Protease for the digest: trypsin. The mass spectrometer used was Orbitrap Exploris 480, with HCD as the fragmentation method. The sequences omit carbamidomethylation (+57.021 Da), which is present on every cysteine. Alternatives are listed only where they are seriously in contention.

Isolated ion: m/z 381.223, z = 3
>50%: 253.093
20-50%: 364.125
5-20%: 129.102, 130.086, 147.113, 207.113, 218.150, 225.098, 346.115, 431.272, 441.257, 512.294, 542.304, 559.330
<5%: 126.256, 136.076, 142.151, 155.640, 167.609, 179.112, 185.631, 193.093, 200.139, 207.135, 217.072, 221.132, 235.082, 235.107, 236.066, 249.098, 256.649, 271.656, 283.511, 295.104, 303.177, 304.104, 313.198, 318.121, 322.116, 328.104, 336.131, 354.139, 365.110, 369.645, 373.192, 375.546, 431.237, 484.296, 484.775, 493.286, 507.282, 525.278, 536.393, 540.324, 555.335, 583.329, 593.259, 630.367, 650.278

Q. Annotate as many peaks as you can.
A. y1 at 147.113, y3 at 431.272, y4 at 559.330, y5 at 630.367, y8++ at 493.286, b2 at 313.198, b3 at 441.257, b3++ at 221.132, b4 at 512.294, b4++ at 256.649, b5 at 583.329, y1-NH3 at 130.086, y4-NH3 at 542.304, y4-NH3++ at 271.656, y8-NH3++ at 484.775, a1 at 129.102, a4 at 484.296, a5 at 555.335, p-NH3+++ at 375.546

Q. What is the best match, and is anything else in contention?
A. (carb)-LRQAAQQRK [high, 85%]

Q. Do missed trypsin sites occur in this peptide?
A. It contains 2, located after R2 and R8.

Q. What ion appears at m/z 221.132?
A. m/z 221.132 corresponds to b3++, i.e. the first 3 residues (LRQ), charge 2+.

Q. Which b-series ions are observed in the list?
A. b2, b3, b4 and b5.

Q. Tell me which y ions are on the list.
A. y1, y3, y4, y5 and y8.